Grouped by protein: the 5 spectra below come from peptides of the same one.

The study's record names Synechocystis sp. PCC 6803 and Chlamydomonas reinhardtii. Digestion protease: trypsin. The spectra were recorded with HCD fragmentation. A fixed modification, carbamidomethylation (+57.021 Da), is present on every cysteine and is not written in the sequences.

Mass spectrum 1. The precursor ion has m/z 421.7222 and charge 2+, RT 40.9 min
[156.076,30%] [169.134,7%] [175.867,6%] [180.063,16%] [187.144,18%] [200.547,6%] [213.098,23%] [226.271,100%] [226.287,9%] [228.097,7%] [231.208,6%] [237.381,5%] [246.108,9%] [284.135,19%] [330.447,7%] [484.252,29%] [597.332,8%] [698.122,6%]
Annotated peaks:
156.076  y1+
213.098  y2+
284.135  y3+
484.252  y5+
597.332  y6+
246.108  b3+
228.097  b3-H2O+
Interpretation: SGTLSLAGH 99%

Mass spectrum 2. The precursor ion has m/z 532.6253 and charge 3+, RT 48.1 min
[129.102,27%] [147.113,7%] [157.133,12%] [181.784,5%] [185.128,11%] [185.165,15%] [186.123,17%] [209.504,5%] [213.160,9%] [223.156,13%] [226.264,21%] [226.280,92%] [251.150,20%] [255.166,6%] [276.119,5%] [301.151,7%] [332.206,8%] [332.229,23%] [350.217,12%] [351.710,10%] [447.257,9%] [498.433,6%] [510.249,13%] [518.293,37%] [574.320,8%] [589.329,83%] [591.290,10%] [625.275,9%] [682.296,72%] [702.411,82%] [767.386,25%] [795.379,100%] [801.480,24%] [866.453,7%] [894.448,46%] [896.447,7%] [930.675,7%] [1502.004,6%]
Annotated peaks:
147.113  y1+
332.229  y3+
447.257  y4+
518.293  y5+
589.329  y6+
702.411  y7+
351.710  y7++
801.480  y8+
251.150  b2+
350.217  b3+
510.249  b4+
625.275  b5+
682.296  b6+
795.379  b7+
894.448  b8+
129.102  y1-H2O+
332.206  b3-H2O+
223.156  a2+
767.386  a7+
866.453  a8+
157.133  int(LA-CO)
185.128  int(LA)
185.165  int(LV-CO)
186.123  int(GK)
213.160  int(LV)
301.151  int(DGK)
Interpretation: HLVCN[Deamidated]GLVLAADGKK 99%

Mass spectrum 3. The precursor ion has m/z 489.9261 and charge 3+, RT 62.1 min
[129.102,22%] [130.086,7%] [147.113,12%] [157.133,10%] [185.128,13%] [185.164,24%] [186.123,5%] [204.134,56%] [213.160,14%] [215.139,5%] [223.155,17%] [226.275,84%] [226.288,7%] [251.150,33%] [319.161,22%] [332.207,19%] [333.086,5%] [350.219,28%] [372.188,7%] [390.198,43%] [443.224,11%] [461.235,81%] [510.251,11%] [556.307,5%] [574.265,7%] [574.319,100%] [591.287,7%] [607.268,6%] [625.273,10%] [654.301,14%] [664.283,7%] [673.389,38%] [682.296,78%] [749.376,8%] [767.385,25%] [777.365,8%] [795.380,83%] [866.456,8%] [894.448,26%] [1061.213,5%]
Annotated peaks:
147.113  y1+
204.134  y2+
319.161  y3+
390.198  y4+
461.235  y5+
574.319  y6+
673.389  y7+
251.150  b2+
350.219  b3+
510.251  b4+
625.273  b5+
682.296  b6+
795.380  b7+
894.448  b8+
129.102  y1-H2O+
130.086  y1-NH3+
186.123  y2-H2O+
372.188  y4-H2O+
443.224  y5-H2O+
556.307  y6-H2O+
332.207  b3-H2O+
607.268  b5-H2O+
664.283  b6-H2O+
777.365  b7-H2O+
223.155  a2+
654.301  a6+
767.385  a7+
866.456  a8+
157.133  int(LA-CO)
185.128  int(LA)
185.164  int(LV-CO)
213.160  int(LV)
333.086  int(CN[Deamidated]G)
Interpretation: HLVCN[Deamidated]GLVLAADGK 99%

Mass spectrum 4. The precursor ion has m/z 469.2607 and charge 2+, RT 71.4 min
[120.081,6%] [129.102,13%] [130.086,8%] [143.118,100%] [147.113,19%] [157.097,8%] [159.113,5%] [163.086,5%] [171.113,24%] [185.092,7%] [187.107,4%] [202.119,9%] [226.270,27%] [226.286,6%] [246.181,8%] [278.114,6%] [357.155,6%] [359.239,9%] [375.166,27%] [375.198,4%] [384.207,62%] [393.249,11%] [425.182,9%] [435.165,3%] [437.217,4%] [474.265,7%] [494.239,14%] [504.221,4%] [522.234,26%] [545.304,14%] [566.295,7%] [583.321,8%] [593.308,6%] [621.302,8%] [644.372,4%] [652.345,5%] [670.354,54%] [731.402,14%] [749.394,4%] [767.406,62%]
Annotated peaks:
147.113  y1+
246.181  y2+
393.249  y3+
583.321  y4+
670.354  y5+
767.406  y6+
384.207  y6++
171.113  b2+
129.102  y1-H2O+
130.086  y1-NH3+
566.295  y4-NH3+
652.345  y5-H2O+
749.394  y6-H2O+
375.198  y6-H2O++
143.118  a2+
157.097  int(PS-CO)
185.092  int(PS)
278.114  int(SW[Trp->Kynurenin])
357.155  int(PSW[Trp->Kynurenin]-H2O)
375.166  int(PSW[Trp->Kynurenin])
425.182  int(SW[Trp->Kynurenin]F)
437.217  int(W[Trp->Kynurenin]FV)
522.234  int(PSW[Trp->Kynurenin]F)
621.302  int(PSW[Trp->Kynurenin]FV)
120.081  immonium F
Interpretation: AVPSW[Trp->Kynurenin]FVK 90%

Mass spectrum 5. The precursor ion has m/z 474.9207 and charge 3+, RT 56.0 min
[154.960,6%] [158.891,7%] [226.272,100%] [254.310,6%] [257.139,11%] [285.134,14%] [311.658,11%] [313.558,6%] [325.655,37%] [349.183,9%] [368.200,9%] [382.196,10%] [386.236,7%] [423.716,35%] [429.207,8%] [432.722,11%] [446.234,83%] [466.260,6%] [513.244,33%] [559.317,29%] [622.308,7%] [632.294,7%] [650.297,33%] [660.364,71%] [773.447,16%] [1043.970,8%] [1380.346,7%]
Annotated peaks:
349.183  y3+
446.234  y4+
559.317  y5+
660.364  y6+
773.447  y7+
285.134  b2+
513.244  b4+
650.297  b5+
325.655  b5++
382.196  b6++
432.722  b7++
429.207  y4-NH3+
632.294  b5-H2O+
423.716  b7-H2O++
257.139  a2+
622.308  a5+
Interpretation: HFIDHLTIPSSR 99%

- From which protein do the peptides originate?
  isoleucine--tRNA ligase (CHLRE_16g651750v5, A8J9F3, Chlamydomonas reinhardtii).

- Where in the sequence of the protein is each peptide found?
  AVPSWFVK (434-441), HFIDHLTIPSSR (524-535), HLVCNGLVLAADGK (610-623), HLVCNGLVLAADGKK (610-624), SGTLSLAGH (950-958).

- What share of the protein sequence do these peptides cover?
  4% coverage, from 44 of 1177 residues.